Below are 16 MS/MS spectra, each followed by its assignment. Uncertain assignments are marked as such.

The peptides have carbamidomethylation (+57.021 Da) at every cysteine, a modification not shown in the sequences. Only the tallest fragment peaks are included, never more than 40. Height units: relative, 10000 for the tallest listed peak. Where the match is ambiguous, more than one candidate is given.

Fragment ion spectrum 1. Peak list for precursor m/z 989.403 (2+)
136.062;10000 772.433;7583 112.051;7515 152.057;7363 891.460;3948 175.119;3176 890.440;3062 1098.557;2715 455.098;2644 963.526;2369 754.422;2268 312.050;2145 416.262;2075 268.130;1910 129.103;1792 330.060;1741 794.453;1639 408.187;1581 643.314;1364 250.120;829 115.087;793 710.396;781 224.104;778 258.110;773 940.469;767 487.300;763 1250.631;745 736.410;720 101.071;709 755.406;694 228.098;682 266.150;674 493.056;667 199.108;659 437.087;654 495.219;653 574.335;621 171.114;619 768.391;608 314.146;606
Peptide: TGS[Phospho]PTSTS[Phospho]PNDPTSAGAIR picked at isotope +1
Conf.: low
Alternative assignments: T[Phospho]GSPTSTS[Phospho]PNDPTSAGAIR picked at isotope +1 [very low]; TGS[Phospho]PTST[Phospho]SPNDPTSAGAIR picked at isotope +1 [very low]; TGSPT[Phospho]STS[Phospho]PNDPTSAGAIR picked at isotope +1 [very low]
Peaks accounted for (top candidate): 175.119 is y1+, 228.098 is b3-H3PO4+, 416.262 is y4+, 487.300 is y5+, 574.335 is y6+, 754.422 is y8-H2O+, 755.406 is y8-NH3+, 772.433 is y8+, 1098.557 is y11+

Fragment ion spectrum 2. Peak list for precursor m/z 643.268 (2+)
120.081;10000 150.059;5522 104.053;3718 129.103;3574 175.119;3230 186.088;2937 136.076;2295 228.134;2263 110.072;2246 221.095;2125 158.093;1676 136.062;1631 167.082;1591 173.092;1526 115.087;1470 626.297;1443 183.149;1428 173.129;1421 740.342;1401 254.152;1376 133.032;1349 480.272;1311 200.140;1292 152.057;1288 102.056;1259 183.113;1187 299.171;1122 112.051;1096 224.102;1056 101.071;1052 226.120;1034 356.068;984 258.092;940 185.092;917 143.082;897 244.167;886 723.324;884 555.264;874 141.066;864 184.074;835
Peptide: MGS[Phospho]PSLANLNAM
Conf.: fairly high
Modifications: phosphorylation on S3
Intensity explained: 25%
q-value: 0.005
Protein match: Myosin class II heavy chain (NCU09104, Q7SFP6)
Location: 294-305
Peaks accounted for: 104.053 is M immonium, 150.059 is y1+, 221.095 is y2+, 258.092 is b3-H3PO4+, 299.171 is LAN internal, 356.068 is b3+, 555.264 is b6-H3PO4+, 626.297 is b7-H3PO4+, 740.342 is b8-H3PO4+

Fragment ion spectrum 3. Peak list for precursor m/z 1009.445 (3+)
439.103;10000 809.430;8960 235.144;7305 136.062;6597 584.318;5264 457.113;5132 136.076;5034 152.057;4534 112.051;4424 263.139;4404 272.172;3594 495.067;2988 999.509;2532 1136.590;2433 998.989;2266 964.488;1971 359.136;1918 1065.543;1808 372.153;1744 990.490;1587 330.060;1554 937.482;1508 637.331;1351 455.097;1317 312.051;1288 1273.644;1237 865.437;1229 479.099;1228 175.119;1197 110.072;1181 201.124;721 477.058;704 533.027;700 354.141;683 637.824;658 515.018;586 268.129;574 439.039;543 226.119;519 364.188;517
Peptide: YVTSNS[Phospho]PTS[Phospho]PTTVQQHAQQPQPSQPR picked at isotope +2
Conf.: medium
Alternative assignments: YVTS[Phospho]NSPTS[Phospho]PTTVQQHAQQPQPSQPR picked at isotope +2 [very low]; YVTSNSPT[Phospho]S[Phospho]PTTVQQHAQQPQPSQPR picked at isotope +2 [very low]
Protein match: Meiotic expression up-regulated protein 14 (NCU02540, Q7SHS4)
Location: 269-294
Peaks accounted for (top candidate): 110.072 is H immonium, 136.076 is Y immonium, 175.119 is y1+, 201.124 is VT internal, 226.119 is QP internal, 235.144 is a2+, 263.139 is b2+, 272.172 is y2+, 364.188 is b3+, 584.318 is y5+, 637.331 is y11++, 809.430 is y7+, 865.437 is y15++, 937.482 is y8+, 964.488 is y17++, 998.989 is y18-H3PO4++, 1065.543 is y9+, 1136.590 is y10+, 1273.644 is y11+

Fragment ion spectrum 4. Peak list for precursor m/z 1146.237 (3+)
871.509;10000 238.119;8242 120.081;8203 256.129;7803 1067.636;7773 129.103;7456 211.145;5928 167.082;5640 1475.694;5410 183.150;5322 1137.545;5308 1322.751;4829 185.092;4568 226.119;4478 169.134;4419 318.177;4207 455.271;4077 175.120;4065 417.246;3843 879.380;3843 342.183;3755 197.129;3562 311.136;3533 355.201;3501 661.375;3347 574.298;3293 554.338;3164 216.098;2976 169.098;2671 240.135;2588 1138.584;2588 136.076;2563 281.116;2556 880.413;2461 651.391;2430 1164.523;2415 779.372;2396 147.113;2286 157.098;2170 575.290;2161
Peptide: VKESTSSPSAYPGSS[Phospho]PLAATNPSAPVPIMLVGNK picked at isotope +2
Conf.: low
Alternative assignments: VKESTSSPSAYPGS[Phospho]SPLAATNPSAPVPIMLVGNK picked at isotope +2 [very low]
Peaks accounted for (top candidate): 129.103 is y1-H2O+, 136.076 is Y immonium, 147.113 is y1+, 211.145 is b2-NH3+, 238.119 is PSA-H2O internal, 256.129 is PSA internal, 318.177 is y3+, 342.183 is PIM internal, 355.201 is SAPV internal, 417.246 is y4+, 455.271 is PIML internal, 554.338 is PIMLV internal, 651.391 is PVPIML internal, 661.375 is y6+, 871.509 is y8+, 1067.636 is y10+, 1137.545 is b11+, 1322.751 is y13+

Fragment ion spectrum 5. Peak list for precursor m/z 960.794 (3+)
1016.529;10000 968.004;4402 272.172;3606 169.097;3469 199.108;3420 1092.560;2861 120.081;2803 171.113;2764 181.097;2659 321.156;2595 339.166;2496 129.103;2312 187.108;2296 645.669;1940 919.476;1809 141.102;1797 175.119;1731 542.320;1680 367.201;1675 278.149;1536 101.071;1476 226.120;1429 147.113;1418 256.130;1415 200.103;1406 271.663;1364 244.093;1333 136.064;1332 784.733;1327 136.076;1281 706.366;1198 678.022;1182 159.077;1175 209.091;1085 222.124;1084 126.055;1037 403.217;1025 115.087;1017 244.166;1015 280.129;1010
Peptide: DVPT[Phospho]PASTPPPTEVPETLVQSDNRPR
Conf.: low
Alternative assignments: DVPTPAST[Phospho]PPPTEVPETLVQSDNRPR [very low]; DVPTPAS[Phospho]TPPPTEVPETLVQSDNRPR [very low]
Protein match: Ribonucleoside-diphosphate reductase large chain (rnr-1, Q9UW15)
Location: 813-838
Peaks accounted for (top candidate): 101.071 is Q immonium, 175.119 is y1+, 187.108 is a2+, 256.130 is PAS internal, 271.663 is y4++, 272.172 is y2+, 542.320 is y4+, 706.366 is y12++, 919.476 is y16++, 968.004 is y17++, 1016.529 is y18++

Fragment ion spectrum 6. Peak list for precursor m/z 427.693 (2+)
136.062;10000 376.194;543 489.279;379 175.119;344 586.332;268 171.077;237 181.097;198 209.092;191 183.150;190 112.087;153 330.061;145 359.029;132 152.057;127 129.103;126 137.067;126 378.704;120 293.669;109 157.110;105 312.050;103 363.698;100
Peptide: ST[Phospho]PIGSGR
Conf.: medium
Alternative assignments: S[Phospho]TPIGSGR [very low]
Protein match: RNA binding effector protein Scp160 (NCU03897, V5IM50)
Location: 115-122
Peaks accounted for (top candidate): 112.087 is R-NH3 immonium, 157.110 is y1-H2O+, 171.077 is b2-H3PO4+, 175.119 is y1+, 293.669 is y6++, 376.194 is y4+, 378.704 is precursor-H3PO4++, 489.279 is y5+, 586.332 is y6+

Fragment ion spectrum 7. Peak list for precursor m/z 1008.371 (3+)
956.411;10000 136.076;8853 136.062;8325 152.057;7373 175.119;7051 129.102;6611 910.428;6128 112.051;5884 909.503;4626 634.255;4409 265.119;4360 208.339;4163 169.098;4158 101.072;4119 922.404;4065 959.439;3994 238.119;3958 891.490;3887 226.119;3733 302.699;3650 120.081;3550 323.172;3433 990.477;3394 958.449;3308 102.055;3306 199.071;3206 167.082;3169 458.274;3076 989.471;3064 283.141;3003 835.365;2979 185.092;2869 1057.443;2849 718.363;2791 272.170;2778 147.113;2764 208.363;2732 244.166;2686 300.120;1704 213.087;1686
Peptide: unknown

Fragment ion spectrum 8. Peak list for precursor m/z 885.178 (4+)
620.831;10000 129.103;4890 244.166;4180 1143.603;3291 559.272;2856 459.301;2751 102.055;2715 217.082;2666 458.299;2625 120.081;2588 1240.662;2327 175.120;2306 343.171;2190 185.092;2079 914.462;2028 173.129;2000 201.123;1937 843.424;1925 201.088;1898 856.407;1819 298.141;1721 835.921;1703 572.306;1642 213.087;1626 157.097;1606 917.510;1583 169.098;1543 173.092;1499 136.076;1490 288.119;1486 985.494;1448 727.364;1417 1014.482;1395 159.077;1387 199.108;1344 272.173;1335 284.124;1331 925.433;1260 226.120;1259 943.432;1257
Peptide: GAEAGRISY[Phospho]DVGPNSPTTATALSPPEGTTEAAIVR picked at isotope +1
Conf.: very low
Alternative assignments: GAEAGRISYDVGPNS[Phospho]PTTATALSPPEGTTEAAIVR picked at isotope +1 [very low]; GAEAGRIS[Phospho]YDVGPNSPTTATALSPPEGTTEAAIVR picked at isotope +1 [very low]
Peaks accounted for (top candidate): 102.055 is E immonium, 136.076 is Y immonium, 175.120 is y1+, 284.124 is PEG internal, 288.119 is EGT internal, 572.306 is y11++, 620.831 is y12++, 917.510 is y9+, 1143.603 is y11+, 1240.662 is y12+

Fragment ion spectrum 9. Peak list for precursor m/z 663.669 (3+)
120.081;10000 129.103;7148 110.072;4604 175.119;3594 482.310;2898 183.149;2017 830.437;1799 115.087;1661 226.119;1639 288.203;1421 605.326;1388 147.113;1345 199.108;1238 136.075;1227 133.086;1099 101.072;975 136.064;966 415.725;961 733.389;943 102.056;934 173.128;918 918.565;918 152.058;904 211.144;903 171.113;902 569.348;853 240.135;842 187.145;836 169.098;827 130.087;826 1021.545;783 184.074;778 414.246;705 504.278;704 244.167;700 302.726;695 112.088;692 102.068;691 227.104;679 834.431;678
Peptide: RKEPPATAS[Phospho]STDGKPPLR picked at isotope +1
Conf.: very low
Alternative assignments: RKEPPAT[Phospho]ASSTDGKPPLR picked at isotope +1 [very low]; RKEPPATASS[Phospho]TDGKPPLR picked at isotope +1 [very low]; RKEPPATASST[Phospho]DGKPPLR picked at isotope +1 [very low]
Peaks accounted for (top candidate): 102.056 is E immonium, 112.088 is R-NH3 immonium, 175.119 is y1+, 288.203 is y2+, 414.246 is b3+, 482.310 is y4+, 834.431 is b8-NH3+

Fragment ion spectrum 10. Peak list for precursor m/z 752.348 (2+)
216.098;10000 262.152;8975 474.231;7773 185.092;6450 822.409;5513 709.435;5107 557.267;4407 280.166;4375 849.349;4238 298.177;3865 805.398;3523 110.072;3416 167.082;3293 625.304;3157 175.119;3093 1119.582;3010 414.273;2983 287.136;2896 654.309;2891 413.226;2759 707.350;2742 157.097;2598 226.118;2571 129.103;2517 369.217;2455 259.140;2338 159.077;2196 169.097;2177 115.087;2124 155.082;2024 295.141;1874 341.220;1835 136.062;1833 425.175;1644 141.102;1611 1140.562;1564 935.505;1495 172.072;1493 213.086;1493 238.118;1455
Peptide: TGGAPSIAPPT[Phospho]PDSR
Conf.: high
Modifications: phosphorylation on T11
Intensity explained: 65%
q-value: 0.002
Protein match: Calcium-transporting ATPase (nca-2, Q1K6I5)
Location: 1329-1343
Peaks accounted for: 141.102 is AP-CO internal, 157.097 is PS-CO internal, 159.077 is b2+, 167.082 is PS-H2O internal, 169.097 is AP internal, 175.119 is y1+, 185.092 is PS internal, 213.086 is PD internal, 216.098 is b3+, 226.118 is GAP internal, 259.140 is a4+, 262.152 is y2+, 280.166 is PSI-H2O internal, 287.136 is b4+, 298.177 is PSI internal, 425.175 is y7++, 474.231 is y4+, 557.267 is y5-H3PO4+, 822.409 is y8-H3PO4+, 849.349 is y7+, 935.505 is y9-H3PO4+, 1119.582 is y11-H3PO4+

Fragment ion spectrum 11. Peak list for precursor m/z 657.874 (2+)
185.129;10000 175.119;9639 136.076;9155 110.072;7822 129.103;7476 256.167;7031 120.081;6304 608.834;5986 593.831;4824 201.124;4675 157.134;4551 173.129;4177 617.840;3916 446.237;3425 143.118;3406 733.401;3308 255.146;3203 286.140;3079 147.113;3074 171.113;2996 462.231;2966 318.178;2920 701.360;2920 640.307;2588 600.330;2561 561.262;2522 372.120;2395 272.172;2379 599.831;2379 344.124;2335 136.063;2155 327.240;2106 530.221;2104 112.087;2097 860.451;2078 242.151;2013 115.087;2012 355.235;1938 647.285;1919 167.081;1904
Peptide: LAAVVVDALSGNGK picked at isotope +1
Conf.: high
Modifications: none
Intensity explained: 32%
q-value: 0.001
Protein match: 3-oxoacyl-(Acyl-carrier-protein) reductase (NCU04592, Q1K625)
Location: 238-251
Peaks accounted for: 129.103 is y1-H2O+, 147.113 is y1+, 157.134 is a2+, 185.129 is b2+, 242.151 is AAV internal, 256.167 is b3+, 286.140 is VDA internal, 318.178 is y3+, 327.240 is a4+, 355.235 is b4+, 462.231 is y5+, 860.451 is y9+

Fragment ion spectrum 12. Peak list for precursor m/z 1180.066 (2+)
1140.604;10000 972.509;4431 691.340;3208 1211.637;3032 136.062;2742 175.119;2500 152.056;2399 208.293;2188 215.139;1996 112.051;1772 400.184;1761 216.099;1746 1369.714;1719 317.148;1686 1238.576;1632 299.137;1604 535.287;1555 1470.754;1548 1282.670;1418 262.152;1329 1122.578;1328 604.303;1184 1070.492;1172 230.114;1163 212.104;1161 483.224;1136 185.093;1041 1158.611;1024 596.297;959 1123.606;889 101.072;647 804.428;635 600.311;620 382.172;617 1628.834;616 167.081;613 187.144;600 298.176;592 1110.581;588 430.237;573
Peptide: LTSQTTSATSAAPAPAISS[Phospho]SSVSR picked at isotope +1
Conf.: fairly high
Alternative assignments: LTSQTTSATSAAPAPAIS[Phospho]SSSVSR picked at isotope +1 [very low]; LTSQTTSATSAAPAPAISSS[Phospho]SVSR picked at isotope +1 [very low]
Modifications: phosphorylation on S19
Intensity explained: 70%
Protein match: Phospholipid metabolism enzyme regulator (NCU08961, V5IMV5)
Location: 77-100
Peaks accounted for (top candidate): 101.072 is Q immonium, 175.119 is y1+, 187.144 is a2+, 212.104 is QT-H2O internal, 215.139 is b2+, 216.099 is SQ internal, 230.114 is QT internal, 262.152 is y2+, 299.137 is TSQ-H2O internal, 317.148 is TSQ internal, 430.237 is b4+, 535.287 is y5+, 604.303 is y6-H3PO4+, 691.340 is y7-H3PO4+, 804.428 is y8-H3PO4+, 972.509 is y10-H3PO4+, 1070.492 is y10+, 1140.604 is y12-H3PO4+, 1211.637 is y13-H3PO4+, 1238.576 is y12+, 1282.670 is y14-H3PO4+, 1369.714 is y15-H3PO4+, 1470.754 is y16-H3PO4+, 1628.834 is y18-H3PO4+

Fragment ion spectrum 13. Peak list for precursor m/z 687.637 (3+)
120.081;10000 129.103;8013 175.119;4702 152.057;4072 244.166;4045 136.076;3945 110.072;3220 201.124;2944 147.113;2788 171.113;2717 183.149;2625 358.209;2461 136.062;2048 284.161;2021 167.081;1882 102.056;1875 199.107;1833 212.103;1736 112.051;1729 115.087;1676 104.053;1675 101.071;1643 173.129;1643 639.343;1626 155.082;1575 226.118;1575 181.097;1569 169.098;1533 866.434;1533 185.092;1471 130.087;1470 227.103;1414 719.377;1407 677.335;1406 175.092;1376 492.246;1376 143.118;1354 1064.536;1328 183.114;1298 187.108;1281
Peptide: QDNRMSPS[Phospho]PTFNLESTR picked at isotope +1
Conf.: very low
Alternative assignments: QDNRMS[Phospho]PSPTFNLESTR picked at isotope +1 [very low]
Peaks accounted for (top candidate): 101.071 is a1+, 102.056 is E immonium, 104.053 is M immonium, 120.081 is F immonium, 175.119 is y1+, 492.246 is y4+, 719.377 is y6+, 866.434 is y7+, 1064.536 is y9+

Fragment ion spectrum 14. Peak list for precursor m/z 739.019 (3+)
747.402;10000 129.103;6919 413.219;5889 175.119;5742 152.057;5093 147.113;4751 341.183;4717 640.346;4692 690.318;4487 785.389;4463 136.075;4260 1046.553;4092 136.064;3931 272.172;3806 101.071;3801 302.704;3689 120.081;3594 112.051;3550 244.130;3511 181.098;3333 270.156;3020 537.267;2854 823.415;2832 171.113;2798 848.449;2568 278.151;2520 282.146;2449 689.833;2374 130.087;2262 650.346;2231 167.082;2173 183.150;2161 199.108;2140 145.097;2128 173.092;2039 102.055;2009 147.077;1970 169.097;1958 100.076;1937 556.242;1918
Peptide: ATNTGRTT[Phospho]PSTPTTPLSSTSR picked at isotope +1
Conf.: low
Alternative assignments: ATNT[Phospho]GRTTPSTPTTPLSSTSR picked at isotope +1 [very low]; ATNTGRT[Phospho]TPSTPTTPLSSTSR picked at isotope +1 [very low]; ATNTGRTTPST[Phospho]PTTPLSSTSR picked at isotope +1 [very low]
Peaks accounted for (top candidate): 145.097 is a2+, 173.092 is b2+, 175.119 is y1+, 537.267 is y5+, 650.346 is y6+, 747.402 is y7+, 785.389 is b8-H3PO4+, 848.449 is y8+, 1046.553 is y10+

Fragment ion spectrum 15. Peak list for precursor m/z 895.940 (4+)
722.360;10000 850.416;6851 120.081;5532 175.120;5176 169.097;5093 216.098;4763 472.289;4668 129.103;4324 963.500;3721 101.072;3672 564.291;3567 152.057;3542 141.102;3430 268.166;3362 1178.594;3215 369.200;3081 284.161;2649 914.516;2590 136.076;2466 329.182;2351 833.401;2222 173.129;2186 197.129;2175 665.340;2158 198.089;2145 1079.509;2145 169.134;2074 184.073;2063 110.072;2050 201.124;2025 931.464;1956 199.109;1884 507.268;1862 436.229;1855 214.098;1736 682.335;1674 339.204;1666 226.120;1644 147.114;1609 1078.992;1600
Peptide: APVAGAGASGASDGT[Phospho]PRLSGGAAQSLLSQLQGTGAFNR picked at isotope +2
Conf.: very low
Alternative assignments: APVAGAGAS[Phospho]GASDGTPRLSGGAAQSLLSQLQGTGAFNR picked at isotope +2 [very low]; APVAGAGASGAS[Phospho]DGTPRLSGGAAQSLLSQLQGTGAFNR picked at isotope +2 [very low]; APVAGAGASGASDGTPRLS[Phospho]GGAAQSLLSQLQGTGAFNR picked at isotope +2 [very low]
Protein match: 26S proteasome regulatory subunit RPN2 (rpn-2, Q7S0G3)
Location: 1060-1097
Peaks accounted for (top candidate): 101.072 is Q immonium, 120.081 is F immonium, 141.102 is a2+, 169.097 is b2+, 169.134 is PV-CO internal, 173.129 is LS-CO internal, 175.120 is y1+, 197.129 is PV internal, 198.089 is QS-H2O internal, 201.124 is LS internal, 216.098 is QS internal, 268.166 is b3+, 329.182 is QSL internal, 339.204 is b4+, 436.229 is y3+, 507.268 is y4+, 564.291 is y5+, 665.340 is y6+, 722.360 is y7+, 833.401 is y8-NH3+, 850.416 is y8+, 931.464 is b23-H3PO4++, 963.500 is y9+, 1078.992 is b25-H2O++, 1178.594 is y11+

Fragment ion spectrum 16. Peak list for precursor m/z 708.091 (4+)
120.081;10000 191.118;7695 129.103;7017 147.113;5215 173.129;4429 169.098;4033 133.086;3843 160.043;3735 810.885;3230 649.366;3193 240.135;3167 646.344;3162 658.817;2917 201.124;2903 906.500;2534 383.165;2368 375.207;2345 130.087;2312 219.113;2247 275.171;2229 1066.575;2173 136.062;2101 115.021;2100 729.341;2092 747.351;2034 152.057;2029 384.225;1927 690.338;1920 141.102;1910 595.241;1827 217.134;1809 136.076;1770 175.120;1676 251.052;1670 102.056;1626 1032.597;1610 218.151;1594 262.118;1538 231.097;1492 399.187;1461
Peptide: EKEEAAAPAATETPATEPASKPPAS[Phospho]PAK picked at isotope +2
Conf.: very low
Peaks accounted for: 102.056 is a1+, 129.103 is y1-H2O+, 130.087 is y1-NH3+, 147.113 is y1+, 201.124 is y2-NH3+, 218.151 is y2+, 240.135 is b2-H2O+, 384.225 is y4-H3PO4+, 399.187 is ETPA internal, 649.366 is y7-H3PO4+, 729.341 is b7+, 747.351 is y7+, 1032.597 is y11-H3PO4+

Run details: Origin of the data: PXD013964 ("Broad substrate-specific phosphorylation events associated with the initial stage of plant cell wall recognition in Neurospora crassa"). The sample was prepared from Neurospora crassa. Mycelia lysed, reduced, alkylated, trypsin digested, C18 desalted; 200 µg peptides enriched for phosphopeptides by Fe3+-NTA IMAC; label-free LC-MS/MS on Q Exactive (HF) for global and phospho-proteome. Protein cleavage by trypsin.